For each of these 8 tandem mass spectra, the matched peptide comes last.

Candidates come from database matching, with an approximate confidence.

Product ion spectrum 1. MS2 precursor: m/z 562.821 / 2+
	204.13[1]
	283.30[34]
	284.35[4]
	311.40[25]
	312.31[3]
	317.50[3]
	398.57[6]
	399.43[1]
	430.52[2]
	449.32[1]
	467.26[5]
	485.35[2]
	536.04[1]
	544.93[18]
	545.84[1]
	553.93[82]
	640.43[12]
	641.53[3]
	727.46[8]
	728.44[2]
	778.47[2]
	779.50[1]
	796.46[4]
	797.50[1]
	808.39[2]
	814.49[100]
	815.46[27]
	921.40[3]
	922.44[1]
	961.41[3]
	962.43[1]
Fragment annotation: {"204.13": "y2", "640.43": "y6", "727.46": "y7", "814.49": "y8", "311.40": "b2", "808.39": "b7", "921.40": "b8", "796.46": "y8-H2O", "467.26": "b4-H2O", "283.30": "a2", "553.93": "prec-H2O++", "641.53": "y6 M+1", "728.44": "y7 M+1", "815.46": "y8 M+1", "922.44": "b8 M+1"}
Peptide: YFSSPIILGK, 99%
Share of listed intensity explained: 86%
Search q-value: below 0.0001
Protein match: Malate dehydrogenase (BEMITA_LOCUS7551, A0A7S5HG64)
Protein positions: 292-301
Order taken from the database: Y1-F2, P5-I7, G9-K10

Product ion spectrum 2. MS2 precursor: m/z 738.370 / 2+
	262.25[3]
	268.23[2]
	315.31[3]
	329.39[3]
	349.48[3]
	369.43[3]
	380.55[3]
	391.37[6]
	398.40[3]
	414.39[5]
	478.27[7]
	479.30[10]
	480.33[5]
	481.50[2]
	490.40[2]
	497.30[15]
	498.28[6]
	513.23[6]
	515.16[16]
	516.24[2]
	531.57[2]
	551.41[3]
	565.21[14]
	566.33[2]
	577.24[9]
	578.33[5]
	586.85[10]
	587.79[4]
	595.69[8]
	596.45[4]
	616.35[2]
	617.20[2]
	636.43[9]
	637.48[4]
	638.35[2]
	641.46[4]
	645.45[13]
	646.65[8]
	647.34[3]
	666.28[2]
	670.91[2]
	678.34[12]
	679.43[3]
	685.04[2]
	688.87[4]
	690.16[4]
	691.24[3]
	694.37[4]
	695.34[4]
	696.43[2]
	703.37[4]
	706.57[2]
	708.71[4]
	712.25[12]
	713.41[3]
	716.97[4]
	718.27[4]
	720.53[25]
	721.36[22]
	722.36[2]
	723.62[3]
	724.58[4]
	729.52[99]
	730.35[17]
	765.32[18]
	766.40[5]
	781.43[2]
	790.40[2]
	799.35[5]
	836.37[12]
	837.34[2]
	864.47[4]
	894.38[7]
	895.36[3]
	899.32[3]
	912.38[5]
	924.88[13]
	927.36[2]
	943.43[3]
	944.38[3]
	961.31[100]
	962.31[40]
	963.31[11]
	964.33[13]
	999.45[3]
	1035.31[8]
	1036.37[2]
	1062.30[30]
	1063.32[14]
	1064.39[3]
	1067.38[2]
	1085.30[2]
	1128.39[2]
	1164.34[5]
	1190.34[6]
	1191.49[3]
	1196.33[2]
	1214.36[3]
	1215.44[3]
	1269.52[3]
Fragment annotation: {"577.24": "y5", "678.34": "y6", "961.31": "y9", "1062.30": "y10", "645.45": "y12++", "515.16": "b5", "899.32": "b9", "718.27": "y7-NH3", "943.43": "y9-H2O", "586.85": "y11-H2O++", "636.43": "y12-H2O++", "497.30": "b5-H2O", "1067.38": "b11-H2O", "729.52": "prec-H2O++", "516.24": "b5 M+1", "679.43": "y6 M+1", "962.31": "y9 M+1", "1063.32": "y10 M+1"}
Peptide: VSVQTPEGTSVESR, 99%
Share of listed intensity explained: 47%
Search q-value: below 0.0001
Protein match: gamma-glutamylcyclotransferase (BEMITA_LOCUS10978, A0A9P0F562)
Protein positions: 196-209
Order taken from the database: V1-S2, V3-Q4, P6-G8, S10-R14

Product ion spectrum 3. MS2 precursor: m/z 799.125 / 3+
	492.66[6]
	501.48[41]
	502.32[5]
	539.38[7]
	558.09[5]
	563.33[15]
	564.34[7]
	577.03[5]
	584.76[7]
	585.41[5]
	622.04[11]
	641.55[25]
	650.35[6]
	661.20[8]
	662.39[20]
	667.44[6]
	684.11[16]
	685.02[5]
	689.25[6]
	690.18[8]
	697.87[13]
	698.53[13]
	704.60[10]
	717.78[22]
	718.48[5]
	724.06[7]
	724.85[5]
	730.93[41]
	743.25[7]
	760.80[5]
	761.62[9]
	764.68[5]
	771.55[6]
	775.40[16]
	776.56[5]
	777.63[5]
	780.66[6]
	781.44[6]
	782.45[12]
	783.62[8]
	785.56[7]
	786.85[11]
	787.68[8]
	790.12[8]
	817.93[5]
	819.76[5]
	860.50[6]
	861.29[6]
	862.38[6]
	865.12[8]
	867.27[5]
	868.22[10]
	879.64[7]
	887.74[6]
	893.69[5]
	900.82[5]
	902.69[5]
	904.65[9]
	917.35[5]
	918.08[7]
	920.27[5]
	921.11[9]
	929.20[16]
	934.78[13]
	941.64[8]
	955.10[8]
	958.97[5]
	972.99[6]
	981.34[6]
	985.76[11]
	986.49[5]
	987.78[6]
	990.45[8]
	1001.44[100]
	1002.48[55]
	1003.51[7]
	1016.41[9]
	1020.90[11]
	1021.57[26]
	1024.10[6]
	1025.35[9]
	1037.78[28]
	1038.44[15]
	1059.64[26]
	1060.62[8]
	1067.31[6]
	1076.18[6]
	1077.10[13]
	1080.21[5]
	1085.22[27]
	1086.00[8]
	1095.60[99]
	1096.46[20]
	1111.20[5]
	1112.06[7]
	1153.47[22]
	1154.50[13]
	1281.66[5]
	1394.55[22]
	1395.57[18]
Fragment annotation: {"563.33": "y4", "662.39": "y5", "775.40": "y6", "904.65": "y7", "1001.44": "y8", "501.48": "y8++", "622.04": "y10++", "865.12": "y14++", "929.20": "y15++", "985.76": "y16++", "1021.57": "y17++", "1085.22": "y18++", "761.62": "y19+++", "539.38": "b5", "667.44": "b6", "782.45": "b7", "1153.47": "b10", "1281.66": "b11", "641.55": "b11++", "1394.55": "b12", "697.87": "b12++", "1037.78": "b18++", "564.34": "y4 M+1", "776.56": "y6 M+1", "783.62": "b7 M+1", "1002.48": "y8 M+1", "1154.50": "b10 M+1", "1395.57": "b12 M+1"}
Peptide: LLQALQDEIEKLPEIVQIFR, 99%
Share of listed intensity explained: 45%
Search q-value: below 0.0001
Protein match: Translational activator of cytochrome c oxidase 1 (BEMITA_LOCUS7370, A0A9P0ABU9)
Protein positions: 268-287
Order taken from the database: E8-E10, Q17-I18, F19-R20

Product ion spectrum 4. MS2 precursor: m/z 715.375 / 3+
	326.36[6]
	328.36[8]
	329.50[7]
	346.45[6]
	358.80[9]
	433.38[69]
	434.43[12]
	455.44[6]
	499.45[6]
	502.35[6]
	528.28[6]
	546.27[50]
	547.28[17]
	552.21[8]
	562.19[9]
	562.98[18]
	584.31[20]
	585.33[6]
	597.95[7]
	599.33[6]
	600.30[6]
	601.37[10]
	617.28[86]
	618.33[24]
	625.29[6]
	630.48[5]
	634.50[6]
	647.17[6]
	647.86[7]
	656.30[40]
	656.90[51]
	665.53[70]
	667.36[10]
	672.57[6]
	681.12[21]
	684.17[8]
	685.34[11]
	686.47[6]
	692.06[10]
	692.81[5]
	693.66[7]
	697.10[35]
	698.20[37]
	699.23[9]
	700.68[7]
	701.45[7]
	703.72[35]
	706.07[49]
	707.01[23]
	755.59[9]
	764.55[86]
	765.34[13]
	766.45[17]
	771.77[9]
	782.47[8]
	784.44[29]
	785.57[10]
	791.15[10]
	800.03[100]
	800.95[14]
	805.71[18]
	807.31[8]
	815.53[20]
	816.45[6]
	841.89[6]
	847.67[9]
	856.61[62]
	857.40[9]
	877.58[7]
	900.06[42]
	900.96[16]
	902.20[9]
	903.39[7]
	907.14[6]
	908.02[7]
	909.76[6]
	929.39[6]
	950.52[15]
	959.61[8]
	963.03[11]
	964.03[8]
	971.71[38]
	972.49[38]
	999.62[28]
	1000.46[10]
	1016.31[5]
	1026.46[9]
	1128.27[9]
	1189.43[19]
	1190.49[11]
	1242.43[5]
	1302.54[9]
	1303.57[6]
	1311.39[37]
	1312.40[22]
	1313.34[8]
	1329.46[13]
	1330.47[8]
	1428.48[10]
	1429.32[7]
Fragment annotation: {"433.38": "y4", "546.27": "y5", "617.28": "y6", "358.80": "y7++", "815.53": "y8", "681.12": "y13++", "959.61": "y18++", "326.36": "b3", "584.31": "b5", "685.34": "b6", "784.44": "b7", "1242.43": "b11", "1329.46": "b12", "665.53": "b12++", "764.55": "b14++", "800.03": "b15++", "856.61": "b16++", "900.06": "b17++", "999.62": "b19++", "528.28": "y5-H2O", "599.33": "y6-H2O", "950.52": "y18-H2O++", "667.36": "b6-H2O", "766.45": "b7-H2O", "656.30": "b12-H2O++", "706.07": "b13-H2O++", "755.59": "b14-H2O++", "847.67": "b16-H2O++", "434.43": "y4 M+1", "547.28": "y5 M+1", "585.33": "b5 M+1", "618.33": "y6 M+1", "686.47": "b6 M+1", "785.57": "b7 M+1", "816.45": "y8 M+1", "1330.47": "b12 M+1"}
Peptide: LLVEETVNDDNSVVALSQAK, 99%
Share of listed intensity explained: 56%
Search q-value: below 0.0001
Protein match: vesicle-fusing ATPase (BEMITA_LOCUS9787, A0A9P0G2J7)
Protein positions: 24-43
Order taken from the database: N8-N11, Q18-A19

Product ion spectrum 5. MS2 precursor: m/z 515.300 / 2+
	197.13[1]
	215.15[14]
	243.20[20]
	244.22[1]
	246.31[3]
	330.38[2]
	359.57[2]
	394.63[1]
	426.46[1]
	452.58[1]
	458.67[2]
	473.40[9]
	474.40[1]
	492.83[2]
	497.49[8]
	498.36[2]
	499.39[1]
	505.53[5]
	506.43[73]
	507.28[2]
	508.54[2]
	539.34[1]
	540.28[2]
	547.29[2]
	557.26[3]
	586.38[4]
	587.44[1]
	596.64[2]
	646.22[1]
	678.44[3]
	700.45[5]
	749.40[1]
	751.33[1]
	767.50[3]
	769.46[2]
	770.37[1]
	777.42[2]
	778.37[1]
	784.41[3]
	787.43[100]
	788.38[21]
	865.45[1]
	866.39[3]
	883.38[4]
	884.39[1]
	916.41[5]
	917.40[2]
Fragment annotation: {"246.31": "y2", "473.40": "y4", "586.38": "y5", "700.45": "y6", "787.43": "y7", "916.41": "y8", "243.20": "b2", "557.26": "b5", "784.41": "b7", "883.38": "b8", "540.28": "b5-NH3", "767.50": "b7-NH3", "866.39": "b8-NH3", "215.15": "a2", "506.43": "prec-H2O++", "474.40": "y4 M+1", "587.44": "y5 M+1", "788.38": "y7 M+1", "884.39": "b8 M+1", "917.40": "y8 M+1"}
Peptide: LESNINIVK, 99%
Share of listed intensity explained: 84%
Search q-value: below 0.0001
Order taken from the database: N6-I7

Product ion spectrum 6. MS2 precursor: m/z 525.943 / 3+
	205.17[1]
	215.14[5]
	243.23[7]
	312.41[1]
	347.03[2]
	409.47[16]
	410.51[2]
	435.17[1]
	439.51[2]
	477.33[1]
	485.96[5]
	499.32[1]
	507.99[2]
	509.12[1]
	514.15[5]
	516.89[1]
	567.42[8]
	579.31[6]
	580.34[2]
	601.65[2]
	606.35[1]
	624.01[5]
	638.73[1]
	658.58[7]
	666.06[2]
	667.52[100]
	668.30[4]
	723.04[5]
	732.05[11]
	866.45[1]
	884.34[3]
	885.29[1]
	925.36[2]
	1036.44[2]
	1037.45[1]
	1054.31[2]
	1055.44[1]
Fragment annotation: {"409.47": "y3", "579.31": "y5", "347.03": "y6++", "485.96": "y8++", "567.42": "y9++", "667.52": "y11++", "732.05": "y12++", "243.23": "b2", "884.34": "b7", "1054.31": "b9", "723.04": "y12-H2O++", "215.14": "a2", "410.51": "y3 M+1", "580.34": "y5 M+1", "885.29": "b7 M+1", "1055.44": "b9 M+1"}
Peptide: IESLYYDLGLPHR, 99%
Share of listed intensity explained: 79%
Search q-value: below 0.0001
Protein match: Isocitrate dehydrogenase [NADP] (BEMITA_LOCUS7222, A0A9P0F4Z7)
Protein positions: 72-84
Order taken from the database: S3-L4, Y6-D7, P11-R13

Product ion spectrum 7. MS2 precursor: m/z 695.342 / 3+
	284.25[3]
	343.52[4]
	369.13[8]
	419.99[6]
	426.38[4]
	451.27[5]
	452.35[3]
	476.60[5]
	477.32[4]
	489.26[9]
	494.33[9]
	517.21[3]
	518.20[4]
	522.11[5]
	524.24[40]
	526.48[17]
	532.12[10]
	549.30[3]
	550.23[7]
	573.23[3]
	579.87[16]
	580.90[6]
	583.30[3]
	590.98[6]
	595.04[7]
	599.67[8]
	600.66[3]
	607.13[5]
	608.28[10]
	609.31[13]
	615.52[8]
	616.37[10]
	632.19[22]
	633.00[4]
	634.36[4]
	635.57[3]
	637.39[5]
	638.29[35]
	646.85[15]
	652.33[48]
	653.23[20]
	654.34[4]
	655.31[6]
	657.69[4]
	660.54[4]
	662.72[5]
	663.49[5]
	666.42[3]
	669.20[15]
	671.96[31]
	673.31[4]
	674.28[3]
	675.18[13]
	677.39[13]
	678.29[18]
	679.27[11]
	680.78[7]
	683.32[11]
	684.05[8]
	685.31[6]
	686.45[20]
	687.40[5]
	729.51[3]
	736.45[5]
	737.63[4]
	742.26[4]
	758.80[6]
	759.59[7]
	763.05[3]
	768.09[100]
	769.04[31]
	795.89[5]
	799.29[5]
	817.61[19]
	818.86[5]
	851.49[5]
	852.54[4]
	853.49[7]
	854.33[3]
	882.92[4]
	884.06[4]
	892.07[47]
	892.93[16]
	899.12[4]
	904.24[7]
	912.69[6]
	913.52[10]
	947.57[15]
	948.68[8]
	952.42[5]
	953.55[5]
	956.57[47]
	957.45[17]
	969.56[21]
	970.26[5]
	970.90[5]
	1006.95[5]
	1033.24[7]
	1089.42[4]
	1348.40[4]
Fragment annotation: {"494.33": "y4", "608.28": "y5", "736.45": "y6", "851.49": "y7", "952.42": "y8", "526.48": "y9++", "590.98": "y10++", "655.31": "y11++", "768.09": "y13++", "817.61": "y14++", "892.07": "y15++", "956.57": "y16++", "638.29": "y16+++", "1006.95": "y17++", "671.96": "y17+++", "451.27": "b4", "550.23": "b5", "675.18": "b12++", "795.89": "b14++", "969.56": "b17++", "947.57": "y16-H2O++", "532.12": "b5-H2O"}
Peptide: ATEC[Methylthio]VPKEEVTDKNPHLK, 99%
Share of listed intensity explained: 40%
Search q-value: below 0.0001
Protein match: GrpE protein homolog (BEMITA_LOCUS3021, A0A9P0A0D4)
Protein positions: 138-155
Order taken from the database: P6-K7, P15-L17

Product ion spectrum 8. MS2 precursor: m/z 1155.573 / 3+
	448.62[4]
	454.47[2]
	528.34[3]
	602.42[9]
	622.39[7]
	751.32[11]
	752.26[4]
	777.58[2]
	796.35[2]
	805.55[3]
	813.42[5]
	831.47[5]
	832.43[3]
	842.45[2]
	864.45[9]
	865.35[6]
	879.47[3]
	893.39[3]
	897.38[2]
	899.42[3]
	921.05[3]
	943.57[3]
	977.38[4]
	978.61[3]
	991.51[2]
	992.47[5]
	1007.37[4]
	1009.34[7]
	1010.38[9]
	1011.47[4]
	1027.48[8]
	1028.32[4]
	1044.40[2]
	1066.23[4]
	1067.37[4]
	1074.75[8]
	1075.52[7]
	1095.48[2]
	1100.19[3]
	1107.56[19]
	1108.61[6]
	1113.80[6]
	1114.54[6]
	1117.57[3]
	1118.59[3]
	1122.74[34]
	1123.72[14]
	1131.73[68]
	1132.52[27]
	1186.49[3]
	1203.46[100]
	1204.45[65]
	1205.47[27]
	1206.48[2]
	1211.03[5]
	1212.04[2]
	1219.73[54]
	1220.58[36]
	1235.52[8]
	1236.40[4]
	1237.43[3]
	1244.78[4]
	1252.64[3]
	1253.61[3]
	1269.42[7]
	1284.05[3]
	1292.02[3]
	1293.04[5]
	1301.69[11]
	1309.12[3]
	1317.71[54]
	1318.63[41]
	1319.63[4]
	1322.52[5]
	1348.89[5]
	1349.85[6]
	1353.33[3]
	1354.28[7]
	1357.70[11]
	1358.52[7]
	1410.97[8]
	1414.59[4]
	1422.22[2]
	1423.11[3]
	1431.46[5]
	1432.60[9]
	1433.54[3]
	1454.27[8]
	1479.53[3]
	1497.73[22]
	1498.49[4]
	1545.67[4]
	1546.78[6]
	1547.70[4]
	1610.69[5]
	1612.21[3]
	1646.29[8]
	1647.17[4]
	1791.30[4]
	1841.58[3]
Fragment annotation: {"622.39": "y5", "751.32": "y6", "864.45": "y7", "977.38": "y8", "1203.46": "y10", "602.42": "y10++", "1219.73": "y21++", "1317.71": "y23++", "1353.33": "y24++", "1027.48": "b11", "1252.64": "b13", "1349.85": "b14", "1074.75": "b21++", "1131.73": "b22++", "1244.78": "b24++", "1357.70": "b26++", "1422.22": "b27++", "1122.74": "b22-H2O++", "1010.38": "y17++ or b11-NH3", "752.26": "y6 M+1", "865.35": "y7 M+1", "1028.32": "b11 M+1", "1204.45": "y10 M+1"}
Peptide: LATSVSSNAPVPKPPVEEDDDIPELIENFDAR, 98%
Share of listed intensity explained: 50%
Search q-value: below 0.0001
Protein match: Transcription factor BTF3 (A0A4Y5T679)
Protein positions: 115-146
Order taken from the database: L1-N8, P10-V11, P12-K13, P15-D21, P23-E24, N28-R32

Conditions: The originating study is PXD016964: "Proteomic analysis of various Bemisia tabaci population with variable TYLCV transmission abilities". Organism: Bemisia tabaci. Protease: trypsin. Tandem mass spectra were obtained on LTQ Orbitrap Velos. MS2 resolution: low (0.5 m/z tolerance).